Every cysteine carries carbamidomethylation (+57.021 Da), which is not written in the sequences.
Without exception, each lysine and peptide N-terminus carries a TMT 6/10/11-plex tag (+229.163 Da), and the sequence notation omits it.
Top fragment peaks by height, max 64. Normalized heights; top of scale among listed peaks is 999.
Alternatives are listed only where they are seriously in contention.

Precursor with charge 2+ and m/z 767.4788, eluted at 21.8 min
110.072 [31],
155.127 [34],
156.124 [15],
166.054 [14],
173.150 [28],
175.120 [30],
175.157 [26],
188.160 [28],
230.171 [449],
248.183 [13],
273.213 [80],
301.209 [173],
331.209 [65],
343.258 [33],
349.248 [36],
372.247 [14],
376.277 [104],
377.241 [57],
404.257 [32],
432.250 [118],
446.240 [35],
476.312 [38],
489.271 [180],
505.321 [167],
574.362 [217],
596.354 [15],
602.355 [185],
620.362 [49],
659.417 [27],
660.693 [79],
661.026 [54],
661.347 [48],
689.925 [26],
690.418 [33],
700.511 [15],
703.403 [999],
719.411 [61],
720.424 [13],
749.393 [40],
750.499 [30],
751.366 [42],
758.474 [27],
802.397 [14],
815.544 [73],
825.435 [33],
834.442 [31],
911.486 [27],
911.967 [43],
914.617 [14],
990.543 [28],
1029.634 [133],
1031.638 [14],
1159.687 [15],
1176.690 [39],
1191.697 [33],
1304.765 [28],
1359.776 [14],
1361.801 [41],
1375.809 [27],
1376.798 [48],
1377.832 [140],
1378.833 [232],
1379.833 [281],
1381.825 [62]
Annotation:
y1+ 376.277
y2+ 505.321
y4+ 719.411
y5+ 834.442
y6+ 1191.697
y6++ 596.354
b1+ 343.258
b2+ 700.511
b3+ 815.544
b4+ 914.617
b5+ 1029.634
parent-H2O++ 758.474
intact tag 230.171
Potential peptides: {"IKDVDEK": 0.90}
Mods: only the fixed ones | Chemical formula: C60[13C]12H123N12[15N]3O20 | Calculated monoisotopic mass: 1532.9382 Da | Intensity explained: 23% | Cleavages seen: 6 of 6 | Neutral mass: 1532.943 Da | Residues the ladder does not order: none

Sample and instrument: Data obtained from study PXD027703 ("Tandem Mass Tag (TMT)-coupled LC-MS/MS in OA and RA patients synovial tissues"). organism=Homo sapiens. Recorded for this sample: run type: fraction series; material: synovial tissue; mixed groups: rheumatoid arthritis pools and osteoarthritis pools; extract: high pH reversed-phase peptide fraction. Peptides were generated by digestion with trypsin. Instrument: Q Exactive, HCD.